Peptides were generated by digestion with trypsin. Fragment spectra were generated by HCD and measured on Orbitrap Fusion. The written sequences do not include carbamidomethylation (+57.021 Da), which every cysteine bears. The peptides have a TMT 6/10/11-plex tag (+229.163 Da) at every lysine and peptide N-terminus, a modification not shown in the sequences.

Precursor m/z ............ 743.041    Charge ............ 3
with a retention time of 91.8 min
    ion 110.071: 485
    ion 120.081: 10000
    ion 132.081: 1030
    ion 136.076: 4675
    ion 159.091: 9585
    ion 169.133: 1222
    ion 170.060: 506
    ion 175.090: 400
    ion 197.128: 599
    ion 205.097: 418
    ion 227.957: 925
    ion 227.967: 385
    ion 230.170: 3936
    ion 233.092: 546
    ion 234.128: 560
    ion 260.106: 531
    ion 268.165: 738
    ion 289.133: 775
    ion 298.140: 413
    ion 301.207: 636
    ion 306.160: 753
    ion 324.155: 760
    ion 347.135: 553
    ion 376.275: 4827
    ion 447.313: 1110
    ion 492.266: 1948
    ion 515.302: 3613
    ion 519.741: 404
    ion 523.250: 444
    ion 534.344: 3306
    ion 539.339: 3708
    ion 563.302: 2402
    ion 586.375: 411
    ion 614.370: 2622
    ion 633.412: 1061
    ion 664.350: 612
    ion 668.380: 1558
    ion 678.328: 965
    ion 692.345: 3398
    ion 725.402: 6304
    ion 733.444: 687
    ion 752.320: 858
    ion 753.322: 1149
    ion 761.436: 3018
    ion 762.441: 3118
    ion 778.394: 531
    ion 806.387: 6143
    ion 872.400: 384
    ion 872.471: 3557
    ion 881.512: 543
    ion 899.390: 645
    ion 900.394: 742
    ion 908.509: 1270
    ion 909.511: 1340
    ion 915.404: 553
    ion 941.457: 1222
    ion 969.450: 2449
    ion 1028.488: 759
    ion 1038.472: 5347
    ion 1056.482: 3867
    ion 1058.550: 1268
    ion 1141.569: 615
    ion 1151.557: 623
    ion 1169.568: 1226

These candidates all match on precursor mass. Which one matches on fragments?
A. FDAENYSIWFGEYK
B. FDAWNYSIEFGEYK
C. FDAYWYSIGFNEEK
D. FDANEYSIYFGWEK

A, FDAENYSIWFGEYK. How many b and y ions does each candidate match? 13 for A, 7 for B, 3 for C and 8 for D.

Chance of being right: 99%
Explained peaks: imm. F (120.08), imm. W (159.09), y4 (725.40), b5 (806.39), b7-H2O (1038.47), y1 (376.28), imm. Y (136.08), tag ion (230.17), b7 (1056.48), y2 (539.34), y5 (872.47), b4 (692.35), b6 (969.45), b3 (563.30), b2 (492.27), y3 (668.38), y6 (1058.55), b8 (1169.57), a6 (941.46), a7 (1028.49), b8-H2O (1151.56), a8 (1141.57), a4 (664.35), a5 (778.39), int(FG) (205.10)